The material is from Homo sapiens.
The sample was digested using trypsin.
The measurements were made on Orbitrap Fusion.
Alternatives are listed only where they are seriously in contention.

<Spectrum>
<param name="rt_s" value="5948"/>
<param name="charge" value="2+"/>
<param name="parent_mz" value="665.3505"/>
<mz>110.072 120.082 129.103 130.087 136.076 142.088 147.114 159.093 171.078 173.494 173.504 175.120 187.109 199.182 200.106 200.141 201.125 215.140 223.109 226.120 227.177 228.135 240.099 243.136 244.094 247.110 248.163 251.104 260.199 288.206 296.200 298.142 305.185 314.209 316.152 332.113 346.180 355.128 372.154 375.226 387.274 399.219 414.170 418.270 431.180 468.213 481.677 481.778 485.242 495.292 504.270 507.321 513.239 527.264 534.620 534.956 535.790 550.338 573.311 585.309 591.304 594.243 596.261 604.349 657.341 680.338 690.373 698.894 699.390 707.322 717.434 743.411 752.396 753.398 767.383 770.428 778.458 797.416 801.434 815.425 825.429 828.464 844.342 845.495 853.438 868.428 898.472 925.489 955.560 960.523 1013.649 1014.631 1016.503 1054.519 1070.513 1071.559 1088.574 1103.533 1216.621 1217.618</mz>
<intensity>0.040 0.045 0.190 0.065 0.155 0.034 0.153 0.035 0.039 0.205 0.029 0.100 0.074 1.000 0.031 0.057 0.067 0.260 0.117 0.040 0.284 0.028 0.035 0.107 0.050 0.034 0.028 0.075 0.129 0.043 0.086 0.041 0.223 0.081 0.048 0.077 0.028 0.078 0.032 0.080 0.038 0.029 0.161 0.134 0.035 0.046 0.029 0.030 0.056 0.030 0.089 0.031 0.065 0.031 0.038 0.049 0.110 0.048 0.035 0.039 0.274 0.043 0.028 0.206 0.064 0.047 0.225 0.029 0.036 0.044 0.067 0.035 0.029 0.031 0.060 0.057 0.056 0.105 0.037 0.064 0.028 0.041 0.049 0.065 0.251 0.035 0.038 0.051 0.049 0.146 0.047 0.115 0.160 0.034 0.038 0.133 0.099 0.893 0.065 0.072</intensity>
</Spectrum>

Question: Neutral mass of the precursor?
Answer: (m/z − 1.00728) × 2 = 1328.686 Da.

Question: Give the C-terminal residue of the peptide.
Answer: K, that is, lysine.

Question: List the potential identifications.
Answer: IISYYVSEDLK
Posterior probability: 99%

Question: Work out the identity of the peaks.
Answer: 129.103 [y1-H2O]; 130.087 [y1-NH3]; 136.076 [imm. Y]; 147.114 [y1]; 187.109 [internal VS]; 199.182 [a2]; 201.125 [internal IS]; 223.109 [internal SY-CO]; 227.177 [b2]; 251.104 [internal SY]; 260.199 [y2]; 296.200 [b3-H2O]; 298.142 [internal VSE-H2O]; 314.209 [b3]; 316.152 [internal VSE]; 332.113 [internal SED]; 375.226 [y3]; 414.170 [internal SYY]; 431.180 [internal VSED]; 504.270 [y4]; 513.239 [internal SYYV]; 591.304 [y5]; 690.373 [y6]; 853.438 [y7]; 1016.503 [y8]; 1070.513 [b9]; 1103.533 [y9]; 1216.621 [y10]; 1217.618 [y10 isotope]

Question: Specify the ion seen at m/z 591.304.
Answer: m/z 591.304 is identified as y5, representing the last 5 residues (SEDLK), charge 1+.